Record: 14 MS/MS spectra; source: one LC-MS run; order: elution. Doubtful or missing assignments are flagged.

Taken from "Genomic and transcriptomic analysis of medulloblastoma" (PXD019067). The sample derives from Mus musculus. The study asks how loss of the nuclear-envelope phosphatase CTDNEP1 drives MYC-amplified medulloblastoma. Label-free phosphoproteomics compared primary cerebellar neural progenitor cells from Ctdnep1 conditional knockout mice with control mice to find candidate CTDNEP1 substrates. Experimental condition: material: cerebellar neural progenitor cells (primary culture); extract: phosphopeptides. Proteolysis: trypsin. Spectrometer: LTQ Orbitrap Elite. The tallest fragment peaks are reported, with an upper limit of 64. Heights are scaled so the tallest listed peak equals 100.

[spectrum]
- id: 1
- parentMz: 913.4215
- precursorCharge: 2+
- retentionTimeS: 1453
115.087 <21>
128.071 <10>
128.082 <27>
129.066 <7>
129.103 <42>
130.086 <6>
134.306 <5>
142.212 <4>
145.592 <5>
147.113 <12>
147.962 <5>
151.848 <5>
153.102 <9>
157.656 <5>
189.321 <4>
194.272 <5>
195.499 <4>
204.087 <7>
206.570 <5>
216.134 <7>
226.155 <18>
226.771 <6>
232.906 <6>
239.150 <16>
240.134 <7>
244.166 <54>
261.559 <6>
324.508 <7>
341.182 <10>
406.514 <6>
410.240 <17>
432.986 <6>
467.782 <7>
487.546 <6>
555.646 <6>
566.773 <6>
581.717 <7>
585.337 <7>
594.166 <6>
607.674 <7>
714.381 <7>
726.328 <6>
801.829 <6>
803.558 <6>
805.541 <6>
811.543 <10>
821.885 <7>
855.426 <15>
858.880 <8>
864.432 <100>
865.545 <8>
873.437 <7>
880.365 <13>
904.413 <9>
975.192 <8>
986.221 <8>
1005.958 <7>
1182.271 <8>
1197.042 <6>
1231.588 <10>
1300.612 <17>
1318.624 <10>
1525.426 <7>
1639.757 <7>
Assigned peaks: y1 +K (147.113) | y2 +P (244.166) | b5 (585.337) | b6 +E (714.381) | b11 (1231.588) | b12 +S (1318.624) | y1-H2O (129.103) | y1-NH3 (130.086) | y2-H2O (226.155) | y4-H3PO4 (410.240) | b12-H2O (1300.612) | parent-H3PO4++ (864.432) | parent-H2O++ (904.413)
Putative peptide: RETVVESQSSQSPS(+79.97)PK
Conf.: strong
Intensity explained: 44%; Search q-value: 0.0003

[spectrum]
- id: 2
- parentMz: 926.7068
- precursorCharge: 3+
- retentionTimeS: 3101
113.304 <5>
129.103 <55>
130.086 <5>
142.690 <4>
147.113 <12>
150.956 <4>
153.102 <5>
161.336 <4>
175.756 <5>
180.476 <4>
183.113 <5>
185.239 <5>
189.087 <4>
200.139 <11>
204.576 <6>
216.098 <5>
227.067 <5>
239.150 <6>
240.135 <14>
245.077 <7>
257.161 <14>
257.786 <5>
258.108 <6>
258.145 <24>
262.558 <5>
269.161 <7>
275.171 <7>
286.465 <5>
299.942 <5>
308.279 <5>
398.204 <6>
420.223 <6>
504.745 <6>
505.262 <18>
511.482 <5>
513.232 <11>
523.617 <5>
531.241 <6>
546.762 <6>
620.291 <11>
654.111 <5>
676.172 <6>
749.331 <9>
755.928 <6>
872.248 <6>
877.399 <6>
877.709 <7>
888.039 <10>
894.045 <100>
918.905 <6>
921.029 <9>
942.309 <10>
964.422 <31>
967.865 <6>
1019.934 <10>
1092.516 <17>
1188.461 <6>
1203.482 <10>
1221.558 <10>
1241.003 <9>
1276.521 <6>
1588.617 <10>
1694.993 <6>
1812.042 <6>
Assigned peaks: y1 +K (147.113) | y2 +Q (275.171) | y4 +TE (505.262) | y5 +D (620.291) | y6 +E (749.331) | y8 +SQ (964.422) | y9 +K (1092.516) | y9++ (546.762) | y10 +E (1221.558) | y15++ (918.905) | y17++ +SD (1019.934) | b2 +KA (200.139) | b8 (942.309) | y1-H2O (129.103) | y1-NH3 (130.086) | y2-H2O (257.161) | y2-NH3 (258.145) | y21-H3PO4++ (1241.003) | y22-H3PO4++ (1276.521) | b2-NH3 (183.113) | b3-H3PO4 (269.161) | b4-H3PO4 (398.204) | b5-H3PO4 (513.232) | b14-H3PO4 (1588.617) | b21-H3PO4++ (1203.482) | parent-H3PO4+++ (894.045) | parent-NH3+++ (921.029) | internal-SQ (216.098) | internal-ED-H2O (227.067) | internal-ED (245.077) | internal-QE (258.108)
Putative peptide: KAS(+79.97)EDESDLEDEEEKSQEDTEQK
Conf.: moderate
Also possible: KASEDES(+79.97)DLEDEEEKSQEDTEQK (very weak)
The doubt is over which residue is modified.

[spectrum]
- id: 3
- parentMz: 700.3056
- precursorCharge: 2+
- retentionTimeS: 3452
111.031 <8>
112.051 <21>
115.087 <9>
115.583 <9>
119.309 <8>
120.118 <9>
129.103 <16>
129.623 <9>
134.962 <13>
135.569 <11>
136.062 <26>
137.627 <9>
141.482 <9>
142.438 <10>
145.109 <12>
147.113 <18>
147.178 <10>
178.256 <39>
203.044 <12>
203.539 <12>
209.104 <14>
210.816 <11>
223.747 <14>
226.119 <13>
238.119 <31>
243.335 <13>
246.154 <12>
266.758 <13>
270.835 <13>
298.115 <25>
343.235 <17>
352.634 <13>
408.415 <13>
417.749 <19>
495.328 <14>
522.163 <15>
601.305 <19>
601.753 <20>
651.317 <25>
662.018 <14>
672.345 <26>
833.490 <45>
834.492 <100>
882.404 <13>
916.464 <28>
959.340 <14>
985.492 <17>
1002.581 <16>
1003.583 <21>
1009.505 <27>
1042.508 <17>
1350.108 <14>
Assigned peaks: y2 +AR (246.154) | y6 (601.305) | y7 +A (672.345) | y9 +PF (916.464) | y10-H3PO4 (985.492) | y11-H3PO4 (1042.508) | parent-H3PO4++ (651.317)
Putative peptide: TGTGS(+79.97)PFAGNSPAR
Conf.: strong
Intensity explained: 15%

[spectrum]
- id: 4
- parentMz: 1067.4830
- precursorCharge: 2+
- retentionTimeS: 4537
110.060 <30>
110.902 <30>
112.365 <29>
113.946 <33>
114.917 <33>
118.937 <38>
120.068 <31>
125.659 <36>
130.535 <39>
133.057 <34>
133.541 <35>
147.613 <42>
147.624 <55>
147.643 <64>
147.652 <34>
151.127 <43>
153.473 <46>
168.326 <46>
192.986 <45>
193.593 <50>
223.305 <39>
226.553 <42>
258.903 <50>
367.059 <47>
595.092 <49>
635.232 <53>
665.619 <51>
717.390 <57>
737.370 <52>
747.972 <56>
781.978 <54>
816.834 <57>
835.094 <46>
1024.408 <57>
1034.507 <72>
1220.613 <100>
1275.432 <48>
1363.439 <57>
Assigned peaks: y7 (717.390) | y10 +ETS (1034.507) | y12 +SV (1220.613)
Putative peptide: S(+79.97)KSDSDTLSVETSPSSVATR
Conf.: weak
Also possible: SKS(+79.97)DSDTLSVETSPSSVATR (very weak); SKSDS(+79.97)DTLSVETSPSSVATR (very weak)
The doubt is over which residue is modified.

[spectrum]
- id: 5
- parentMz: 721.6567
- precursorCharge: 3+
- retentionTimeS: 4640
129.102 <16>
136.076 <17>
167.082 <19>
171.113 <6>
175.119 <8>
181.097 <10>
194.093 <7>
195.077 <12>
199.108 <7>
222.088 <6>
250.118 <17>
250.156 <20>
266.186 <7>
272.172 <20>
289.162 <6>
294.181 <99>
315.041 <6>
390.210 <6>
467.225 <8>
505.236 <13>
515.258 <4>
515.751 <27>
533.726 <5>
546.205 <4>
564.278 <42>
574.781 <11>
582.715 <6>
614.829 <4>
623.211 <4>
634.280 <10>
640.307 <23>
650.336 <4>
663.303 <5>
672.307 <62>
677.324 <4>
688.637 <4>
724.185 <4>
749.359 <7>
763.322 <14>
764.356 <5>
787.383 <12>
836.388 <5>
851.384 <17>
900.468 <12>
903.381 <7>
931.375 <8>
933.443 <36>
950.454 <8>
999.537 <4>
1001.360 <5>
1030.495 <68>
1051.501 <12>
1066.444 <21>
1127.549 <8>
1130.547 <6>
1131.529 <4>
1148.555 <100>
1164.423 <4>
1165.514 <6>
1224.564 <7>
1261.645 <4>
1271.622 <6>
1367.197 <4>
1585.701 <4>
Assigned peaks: y1 +R (175.119) | y2 +N (289.162) | y4 +SE (505.236) | y5 +E (634.280) | y6 +E (763.322) | y8 +S(+79.97)A (1001.360) | y9 +Y (1164.423) | y9++ (582.715) | b7 (787.383) | b8 +I (900.468) | b9 +V (999.537) | y8-H3PO4 (903.381) | y9-H3PO4 (1066.444) | y9-H3PO4++ (533.726) | y10-H3PO4 (1165.514) | immonium Y (136.076)
Putative peptide: LKTEEGEIVYS(+79.97)AEESENR
Conf.: very strong
Intensity explained: 16%; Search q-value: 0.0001

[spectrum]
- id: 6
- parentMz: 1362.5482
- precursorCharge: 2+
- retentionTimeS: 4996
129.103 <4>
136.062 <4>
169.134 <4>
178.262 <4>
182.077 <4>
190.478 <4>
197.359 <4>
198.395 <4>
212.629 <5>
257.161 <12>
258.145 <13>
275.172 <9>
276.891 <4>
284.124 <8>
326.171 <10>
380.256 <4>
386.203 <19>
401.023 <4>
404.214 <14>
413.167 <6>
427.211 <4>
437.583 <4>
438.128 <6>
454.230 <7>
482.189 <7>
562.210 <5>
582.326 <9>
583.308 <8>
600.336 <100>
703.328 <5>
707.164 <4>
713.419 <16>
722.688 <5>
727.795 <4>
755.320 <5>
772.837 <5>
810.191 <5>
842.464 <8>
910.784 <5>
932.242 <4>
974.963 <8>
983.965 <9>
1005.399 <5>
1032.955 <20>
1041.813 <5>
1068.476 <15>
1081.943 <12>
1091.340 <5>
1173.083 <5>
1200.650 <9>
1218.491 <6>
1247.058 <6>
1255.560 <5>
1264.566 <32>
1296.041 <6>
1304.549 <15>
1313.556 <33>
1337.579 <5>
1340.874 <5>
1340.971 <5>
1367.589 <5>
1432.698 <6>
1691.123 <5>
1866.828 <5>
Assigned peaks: y2 +QK (275.172) | y3 +E (404.214) | y5 +PV (600.336) | y6 +I (713.419) | y7 +E (842.464) | y10 +TEK (1200.650) | y18++ (1081.943) | y21++ +SDA (1218.491) | b6 (562.210) | y1-H2O (129.103) | y2-H2O (257.161) | y2-NH3 (258.145) | y3-H2O (386.203) | y5-H2O (582.326) | y5-NH3 (583.308) | y18-H3PO4++ (1032.955) | y19-H3PO4++ (1068.476) | parent-H3PO4++ (1313.556) | internal-DAP (284.124) | internal-PVE (326.171) | internal-PGEE (413.167) | internal-PVEQ (454.230)
Putative peptide: SNSSDAPGEESS(+79.97)S(+79.97)ETEKEIPVEQK
Conf.: very weak
Also possible: SNSSDAPGEES(+79.97)S(+79.97)SETEKEIPVEQK (very weak); SNSSDAPGEES(+79.97)SS(+79.97)ETEKEIPVEQK (very weak)
The doubt is over which residue is modified.

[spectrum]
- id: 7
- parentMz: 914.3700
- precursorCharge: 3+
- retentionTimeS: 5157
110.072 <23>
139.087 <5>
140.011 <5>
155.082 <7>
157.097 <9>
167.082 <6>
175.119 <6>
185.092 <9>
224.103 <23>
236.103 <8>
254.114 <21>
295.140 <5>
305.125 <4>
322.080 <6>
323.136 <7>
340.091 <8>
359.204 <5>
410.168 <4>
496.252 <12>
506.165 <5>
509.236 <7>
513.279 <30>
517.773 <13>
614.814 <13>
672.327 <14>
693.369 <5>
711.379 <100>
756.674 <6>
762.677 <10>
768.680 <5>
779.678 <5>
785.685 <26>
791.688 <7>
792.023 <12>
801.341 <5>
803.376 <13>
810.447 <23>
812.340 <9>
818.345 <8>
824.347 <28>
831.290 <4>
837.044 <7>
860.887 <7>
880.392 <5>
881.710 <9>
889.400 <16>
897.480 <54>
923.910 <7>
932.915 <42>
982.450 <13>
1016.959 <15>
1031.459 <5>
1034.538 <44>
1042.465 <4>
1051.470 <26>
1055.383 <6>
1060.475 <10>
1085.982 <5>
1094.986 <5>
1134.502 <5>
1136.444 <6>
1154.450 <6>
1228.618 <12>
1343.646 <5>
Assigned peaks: y1 +R (175.119) | y3 +PS (359.204) | y5 +PG (513.279) | y7 +PT (711.379) | y8 +V (810.447) | y9 +S (897.480) | y10 +H (1034.538) | y10++ (517.773) | y12 +GH (1228.618) | y12++ (614.814) | y13 +D (1343.646) | y13++ (672.327) | y15++ +FD (803.376) | y16++ +D (860.887) | y17++ +G (889.400) | y18++ +S (932.915) | y19++ +V (982.450) | y23+++ (801.341) | b3 +ATS(+79.97) (340.091) | y5-NH3 (496.252) | y7-H2O (693.369) | y17-H2O++ (880.392) | y18-H2O++ (923.910) | y20-H3PO4++ (1016.959) | y21-H3PO4++ (1060.475) | b2-H2O (155.082) | b3-H2O (322.080) | b5-H2O (506.165) | b20-H2O++ (1055.383) | parent-H3PO4+++ (881.710) | internal-PS-CO (157.097) | internal-PS-H2O (167.082) | internal-PS (185.092) | immonium H (110.072)
Putative peptide: ATS(+79.97)PSSS(+79.97)VSGDFDDGHHSVPTPGPSR
Conf.: moderate
Also possible: AT(+79.97)SPSSS(+79.97)VSGDFDDGHHSVPTPGPSR (very weak)
The doubt is over which residue is modified.

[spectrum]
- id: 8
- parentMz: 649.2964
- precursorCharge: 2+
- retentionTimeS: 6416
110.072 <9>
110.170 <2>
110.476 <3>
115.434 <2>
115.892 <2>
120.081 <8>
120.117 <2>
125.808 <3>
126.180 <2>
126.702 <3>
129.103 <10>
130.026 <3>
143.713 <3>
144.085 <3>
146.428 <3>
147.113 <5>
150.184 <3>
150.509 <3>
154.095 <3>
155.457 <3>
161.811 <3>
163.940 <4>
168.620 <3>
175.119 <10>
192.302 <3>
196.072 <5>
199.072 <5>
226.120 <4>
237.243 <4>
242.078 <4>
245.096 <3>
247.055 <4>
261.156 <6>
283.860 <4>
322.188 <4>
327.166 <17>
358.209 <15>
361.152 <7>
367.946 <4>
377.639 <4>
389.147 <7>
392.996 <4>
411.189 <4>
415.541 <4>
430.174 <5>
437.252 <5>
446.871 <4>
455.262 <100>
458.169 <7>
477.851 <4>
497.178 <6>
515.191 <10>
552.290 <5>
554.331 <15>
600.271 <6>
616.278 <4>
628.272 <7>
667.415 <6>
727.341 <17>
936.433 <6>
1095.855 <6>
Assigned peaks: y1 +K (147.113) | y2 +N (261.156) | y3 +P (358.209) | y4 +P (455.262) | y5 +V (554.331) | y6 +I (667.415) | y1-H2O (129.103) | y4-H2O (437.252) | immonium F (120.081)
Putative peptide: GSS(+79.97)DGFIVPPNK
Conf.: moderate
Also possible: GS(+79.97)SDGFIVPPNK (very weak)
The doubt is over which residue is modified.

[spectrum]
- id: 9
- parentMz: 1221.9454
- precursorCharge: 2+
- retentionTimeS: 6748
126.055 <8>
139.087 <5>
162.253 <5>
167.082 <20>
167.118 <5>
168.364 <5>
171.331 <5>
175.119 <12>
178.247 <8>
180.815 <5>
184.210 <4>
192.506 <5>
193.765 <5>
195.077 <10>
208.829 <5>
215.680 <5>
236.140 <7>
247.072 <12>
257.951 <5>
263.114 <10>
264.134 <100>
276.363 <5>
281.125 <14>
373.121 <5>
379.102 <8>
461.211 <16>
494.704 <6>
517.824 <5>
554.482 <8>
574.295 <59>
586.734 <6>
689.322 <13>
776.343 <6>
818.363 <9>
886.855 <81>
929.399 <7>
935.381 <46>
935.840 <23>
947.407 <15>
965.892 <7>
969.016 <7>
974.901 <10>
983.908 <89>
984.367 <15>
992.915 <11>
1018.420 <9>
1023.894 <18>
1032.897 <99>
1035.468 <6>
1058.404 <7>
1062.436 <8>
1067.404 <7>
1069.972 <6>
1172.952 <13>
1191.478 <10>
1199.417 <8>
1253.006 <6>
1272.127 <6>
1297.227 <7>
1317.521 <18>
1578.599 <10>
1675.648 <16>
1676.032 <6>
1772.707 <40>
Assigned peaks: y1 +R (175.119) | y5 (461.211) | y6 +L (574.295) | y7 +D (689.322) | y8 +E (818.363) | y9 +E (947.407) | y10 +D (1062.436) | y11 +E (1191.478) | y17++ (935.840) | y18++ +P (984.367) | y19++ +P (1032.897) | b3 +NPS(+79.97) (379.102) | y9-H2O (929.399) | y13-H3PO4 (1317.521) | y15-H3PO4 (1578.599) | y16-H3PO4 (1675.648) | y17-H3PO4 (1772.707) | y17-H3PO4++ (886.855) | y18-H3PO4++ (935.381) | y19-H3PO4++ (983.908) | y19-H2O++ (1023.894) | b2-NH3 (195.077) | b3-H3PO4 (281.125) | b10-H2O (1067.404) | parent-H3PO4++ (1172.952)
Putative peptide: NPS(+79.97)PPPPTC(+57.02)GS(+79.97)EDEEDLGGGDR
Conf.: strong
Intensity explained: 64%

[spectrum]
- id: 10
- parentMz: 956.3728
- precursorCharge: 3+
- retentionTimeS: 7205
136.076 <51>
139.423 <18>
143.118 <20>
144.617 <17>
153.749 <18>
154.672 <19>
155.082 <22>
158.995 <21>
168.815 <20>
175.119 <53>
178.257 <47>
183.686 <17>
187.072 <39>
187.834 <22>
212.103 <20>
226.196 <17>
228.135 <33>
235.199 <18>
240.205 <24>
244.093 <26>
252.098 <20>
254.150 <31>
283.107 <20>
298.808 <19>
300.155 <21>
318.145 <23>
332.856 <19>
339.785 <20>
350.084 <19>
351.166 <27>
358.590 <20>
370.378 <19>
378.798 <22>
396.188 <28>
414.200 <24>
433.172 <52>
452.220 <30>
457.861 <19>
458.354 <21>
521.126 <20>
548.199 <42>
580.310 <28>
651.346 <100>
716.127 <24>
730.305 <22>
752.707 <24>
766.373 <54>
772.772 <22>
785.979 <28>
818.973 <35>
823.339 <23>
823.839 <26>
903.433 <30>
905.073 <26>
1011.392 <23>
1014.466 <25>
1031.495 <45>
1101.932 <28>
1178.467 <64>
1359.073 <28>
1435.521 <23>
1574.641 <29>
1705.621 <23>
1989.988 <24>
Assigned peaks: y1 +R (175.119) | y4 +YLE (580.310) | y5 +A (651.346) | y6 +D (766.373) | y7 +H (903.433) | y7++ (452.220) | y8 +Q (1031.495) | b2 +EG (187.072) | b3 +I (300.155) | b4 +N (414.200) | y8-NH3 (1014.466) | y12-H3PO4++ (730.305) | y13-H3PO4 (1574.641) | y14-H3PO4++ (823.339) | b4-H2O (396.188) | b11-NH3 (1178.467) | internal-PGY (318.145) | internal-PGYD (433.172) | internal-PGYDD (548.199) | immonium Y (136.076) | y14-H3PO4++ M+1 (823.839)
Putative peptide: EGINPGYDDYADS(+79.97)DEDQHDAYLER
Conf.: very strong
Intensity explained: 45%

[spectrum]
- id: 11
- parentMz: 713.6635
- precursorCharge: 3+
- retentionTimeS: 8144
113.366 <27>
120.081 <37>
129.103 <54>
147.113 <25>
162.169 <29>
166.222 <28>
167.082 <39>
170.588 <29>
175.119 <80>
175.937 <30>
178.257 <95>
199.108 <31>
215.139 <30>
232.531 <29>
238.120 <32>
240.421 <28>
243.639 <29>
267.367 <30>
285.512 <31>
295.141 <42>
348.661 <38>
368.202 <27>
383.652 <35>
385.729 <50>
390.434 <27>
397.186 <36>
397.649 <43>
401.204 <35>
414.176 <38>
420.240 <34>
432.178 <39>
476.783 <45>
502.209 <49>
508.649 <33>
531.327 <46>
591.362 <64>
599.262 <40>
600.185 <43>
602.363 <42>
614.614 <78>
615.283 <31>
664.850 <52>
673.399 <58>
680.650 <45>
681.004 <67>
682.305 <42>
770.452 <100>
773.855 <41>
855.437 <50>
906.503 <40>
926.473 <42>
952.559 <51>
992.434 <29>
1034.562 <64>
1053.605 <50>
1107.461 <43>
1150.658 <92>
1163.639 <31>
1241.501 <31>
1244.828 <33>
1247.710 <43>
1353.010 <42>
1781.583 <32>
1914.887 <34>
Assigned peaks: y1 +R (175.119) | y5 (531.327) | y6 +A (602.363) | y7 +A (673.399) | y8 +P (770.452) | y8++ (385.729) | b4 (600.185) | b6++ +PP (397.649) | y9-H3PO4++ (420.240) | y10-H3PO4 (952.559) | y10-H3PO4++ (476.783) | y11-H3PO4 (1053.605) | y12-H3PO4 (1150.658) | y13-H3PO4 (1247.710) | b4-H3PO4 (502.209) | b5-H3PO4 (599.262) | b6-H3PO4++ (348.661) | b7-H3PO4++ (397.186) | parent-H3PO4+++ (681.004)
Putative peptide: M(+15.99)DRT(+79.97)PPPPTLS(+79.97)PAAVTVGR
Conf.: very strong
Intensity explained: 37%

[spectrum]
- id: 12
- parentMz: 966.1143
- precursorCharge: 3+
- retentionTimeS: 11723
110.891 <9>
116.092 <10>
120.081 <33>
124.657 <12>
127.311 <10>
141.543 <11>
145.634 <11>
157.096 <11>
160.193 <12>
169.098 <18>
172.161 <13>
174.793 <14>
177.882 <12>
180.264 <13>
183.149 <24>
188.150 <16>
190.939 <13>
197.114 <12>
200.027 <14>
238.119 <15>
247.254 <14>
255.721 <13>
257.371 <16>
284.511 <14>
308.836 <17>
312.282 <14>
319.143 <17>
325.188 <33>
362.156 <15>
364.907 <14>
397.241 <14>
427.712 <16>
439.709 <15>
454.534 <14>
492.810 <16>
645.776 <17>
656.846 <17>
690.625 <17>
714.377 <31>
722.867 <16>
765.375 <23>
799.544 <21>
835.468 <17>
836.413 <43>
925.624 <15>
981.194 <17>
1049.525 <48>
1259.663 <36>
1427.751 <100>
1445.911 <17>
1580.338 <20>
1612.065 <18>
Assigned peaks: y7 (765.375) | y8 +A (836.413) | y10 +NV (1049.525) | y12 +PL (1259.663) | y14 +PA (1427.751) | y14++ (714.377) | y13-H2O++ (656.846) | internal-PLN (325.188) | immonium F (120.081)
Putative peptide: LSDAS(+79.97)PAEDEQFVPAPLNVAETSSSVR
Conf.: weak
Also possible: LS(+79.97)DASPAEDEQFVPAPLNVAETSSSVR (very weak)
The doubt is over which residue is modified.

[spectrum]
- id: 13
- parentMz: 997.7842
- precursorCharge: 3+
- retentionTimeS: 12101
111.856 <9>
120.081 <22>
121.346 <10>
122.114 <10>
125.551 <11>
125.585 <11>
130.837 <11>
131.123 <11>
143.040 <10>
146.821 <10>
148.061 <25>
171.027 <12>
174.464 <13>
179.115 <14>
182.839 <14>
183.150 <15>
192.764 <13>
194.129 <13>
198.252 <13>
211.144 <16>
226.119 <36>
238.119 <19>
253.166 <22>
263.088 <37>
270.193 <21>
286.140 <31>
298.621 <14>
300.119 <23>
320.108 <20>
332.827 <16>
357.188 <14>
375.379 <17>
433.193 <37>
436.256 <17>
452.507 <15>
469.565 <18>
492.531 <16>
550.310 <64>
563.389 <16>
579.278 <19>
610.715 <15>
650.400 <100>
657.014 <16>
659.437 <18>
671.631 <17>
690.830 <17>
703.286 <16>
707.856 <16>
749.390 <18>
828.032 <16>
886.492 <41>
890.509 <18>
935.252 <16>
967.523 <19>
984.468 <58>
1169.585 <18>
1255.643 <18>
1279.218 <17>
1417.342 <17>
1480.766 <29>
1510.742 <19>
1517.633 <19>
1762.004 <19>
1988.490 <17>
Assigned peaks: y6 (650.400) | y9 +TSE (967.523) | b5 (579.278) | immonium F (120.081)
Putative peptide: KTSFDQDS(+79.97)DVDIFPSDFTSEPPALPR
Conf.: very weak
Also possible: KTSFDQDSDVDIFPS(+79.97)DFTSEPPALPR (very weak)
The doubt is over which residue is modified.

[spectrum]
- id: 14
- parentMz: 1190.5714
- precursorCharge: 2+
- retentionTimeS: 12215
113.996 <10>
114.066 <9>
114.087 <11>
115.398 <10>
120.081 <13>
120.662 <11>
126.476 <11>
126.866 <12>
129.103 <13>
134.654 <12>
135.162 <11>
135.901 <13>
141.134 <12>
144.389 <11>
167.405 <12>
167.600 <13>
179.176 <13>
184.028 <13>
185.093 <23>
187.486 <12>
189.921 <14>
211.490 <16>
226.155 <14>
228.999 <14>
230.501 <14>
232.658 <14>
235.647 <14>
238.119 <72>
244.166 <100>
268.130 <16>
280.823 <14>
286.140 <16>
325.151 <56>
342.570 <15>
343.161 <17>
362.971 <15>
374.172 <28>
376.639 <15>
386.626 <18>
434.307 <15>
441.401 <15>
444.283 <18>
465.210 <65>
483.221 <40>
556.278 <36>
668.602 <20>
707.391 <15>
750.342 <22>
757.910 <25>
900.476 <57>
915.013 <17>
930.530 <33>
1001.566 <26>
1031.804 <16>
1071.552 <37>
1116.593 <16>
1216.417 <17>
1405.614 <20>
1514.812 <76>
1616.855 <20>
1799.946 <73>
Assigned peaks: y2 +PK (244.166) | y4 +SI (444.283) | y8 (930.530) | y9 +A (1001.566) | y10 +D (1116.593) | y14 (1514.812) | y14++ (757.910) | y17 +PST (1799.946) | y17++ (900.476) | y21++ (1071.552) | y1-H2O (129.103) | y2-H2O (226.155) | b3-H3PO4 (238.119) | b4-H3PO4 (325.151) | b6-H3PO4 (483.221) | internal-PS (185.093) | internal-PST-H2O (268.130) | internal-PST (286.140) | internal-APSS (343.161) | internal-PEF (374.172) | immonium F (120.081)
Putative peptide: S(+79.97)APSSAPSTPLSTDAPEFLSIPK
Conf.: strong
Intensity explained: 55%